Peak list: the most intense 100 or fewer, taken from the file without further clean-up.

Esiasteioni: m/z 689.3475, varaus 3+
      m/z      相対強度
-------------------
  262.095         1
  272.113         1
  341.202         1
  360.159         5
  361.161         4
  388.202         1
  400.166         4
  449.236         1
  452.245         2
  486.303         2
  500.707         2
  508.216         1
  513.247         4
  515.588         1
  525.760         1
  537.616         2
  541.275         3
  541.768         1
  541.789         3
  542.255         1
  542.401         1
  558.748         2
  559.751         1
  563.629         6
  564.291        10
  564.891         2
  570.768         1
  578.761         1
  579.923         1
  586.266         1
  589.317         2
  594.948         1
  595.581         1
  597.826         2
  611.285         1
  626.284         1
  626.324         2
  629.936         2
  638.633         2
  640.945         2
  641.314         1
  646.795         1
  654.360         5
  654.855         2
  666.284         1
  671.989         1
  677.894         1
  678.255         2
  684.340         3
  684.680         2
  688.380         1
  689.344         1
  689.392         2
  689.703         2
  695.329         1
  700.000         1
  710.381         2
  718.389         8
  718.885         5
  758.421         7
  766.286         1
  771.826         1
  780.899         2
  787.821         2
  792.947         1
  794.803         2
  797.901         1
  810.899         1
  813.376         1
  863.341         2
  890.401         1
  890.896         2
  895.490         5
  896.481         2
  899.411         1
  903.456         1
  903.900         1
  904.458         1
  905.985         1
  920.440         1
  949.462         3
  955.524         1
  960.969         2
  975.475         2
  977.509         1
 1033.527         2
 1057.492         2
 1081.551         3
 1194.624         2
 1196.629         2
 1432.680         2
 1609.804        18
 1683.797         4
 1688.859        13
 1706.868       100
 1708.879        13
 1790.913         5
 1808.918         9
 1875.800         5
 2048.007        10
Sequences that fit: {"[-17.0265]-QFTPC[+71.0371]QLLADHANSPNKK": 0.99}
Explained intensity: 51%
Backbone bonds with an ion: 9 of 17
Protein: Trifunctional enzyme subunit alpha, mitochondrial (HADHA, P40939)
Protein positions: 743-760
Precursor neutral mass: 2065.021 Da
Explained peaks:
- y4, 486.303
- y7 +ANS, 758.421
- y8 +H, 895.490
- y10 +AD, 1081.551
- y10++, 541.275
- y11 +L, 1194.624
- y11++, 597.826
- y12++ +L, 654.360
- y13++ +Q, 718.389
- y14 +C[+71.0371], 1609.804
- y15 +P, 1706.868
- b3 +[-17.0265]-QFT, 360.159
- y15-H2O, 1688.859
- y16-NH3, 1790.913
- prec+++, 689.344
- int. PC[+71.0371]Q, 400.166
- y13++ isotope, 718.885

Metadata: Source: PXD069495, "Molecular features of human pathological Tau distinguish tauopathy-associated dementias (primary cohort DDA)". Taxon: Homo sapiens. Conditions of this sample: material: cerebral cortex; clinical group: Alzheimer disease; extract: sarkosyl-insoluble fraction. Enzyme: trypsin. For these measurements the instrument was timsTOF Pro.